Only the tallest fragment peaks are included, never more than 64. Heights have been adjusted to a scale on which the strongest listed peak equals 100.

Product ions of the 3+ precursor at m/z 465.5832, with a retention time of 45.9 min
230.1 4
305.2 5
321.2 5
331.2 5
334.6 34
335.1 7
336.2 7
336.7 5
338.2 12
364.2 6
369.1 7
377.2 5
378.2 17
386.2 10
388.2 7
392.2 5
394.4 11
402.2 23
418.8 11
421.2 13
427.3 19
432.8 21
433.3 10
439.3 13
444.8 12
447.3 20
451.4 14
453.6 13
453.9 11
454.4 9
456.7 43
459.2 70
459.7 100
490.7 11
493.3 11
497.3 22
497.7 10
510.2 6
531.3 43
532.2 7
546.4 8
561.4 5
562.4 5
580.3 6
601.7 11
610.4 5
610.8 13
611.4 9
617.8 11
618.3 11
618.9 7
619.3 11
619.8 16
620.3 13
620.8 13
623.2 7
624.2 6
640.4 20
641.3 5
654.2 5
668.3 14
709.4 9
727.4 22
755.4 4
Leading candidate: [+304.2071]-STFSHELNR, probability 99%
PTMs: a TMTpro tag on the N-terminus
Chemical formula: C54[13C]7H96N16[15N]2O19
Precursor error: +0.2 ppm
Explained intensity: 41%
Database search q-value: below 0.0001
Protein: Uncharacterized protein (KY5_6237c, A0A291QII4)
Protein positions: 84-92
Protein's organism: Streptomyces formicae
Neutral mass: 1393.728 Da
Marked peaks: [(334.6, "y(5)(2+)"), (378.2, "y(6)(2+)"), (392.2, "b(1)"), (402.2, "y(3)"), (432.8, "b(5)(2+)"), (459.7, "prec-H2O(3+)"), (493.3, "b(2)"), (497.3, "b(6)(2+)"), (531.3, "y(4)"), (532.2, "y(4) M+1"), (610.8, "b(8)(2+)"), (640.4, "b(3)"), (641.3, "b(3) M+1"), (668.3, "y(5)"), (709.4, "b(4)-H2O"), (727.4, "b(4)"), (755.4, "y(6)")]

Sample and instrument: Species sampled: Streptomyces formicae. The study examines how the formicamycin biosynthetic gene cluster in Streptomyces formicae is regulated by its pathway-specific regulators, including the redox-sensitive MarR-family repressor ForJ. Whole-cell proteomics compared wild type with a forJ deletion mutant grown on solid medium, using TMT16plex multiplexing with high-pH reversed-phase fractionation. Experimental condition: material: whole-cell biomass; medium: SFM agar; time: 5 days growth. Enzymatic digestion was performed using trypsin. Peptides were fragmented with CID and the spectra were recorded on Orbitrap Eclipse. Fragments were measured at unit resolution, so match them within 0.5 m/z.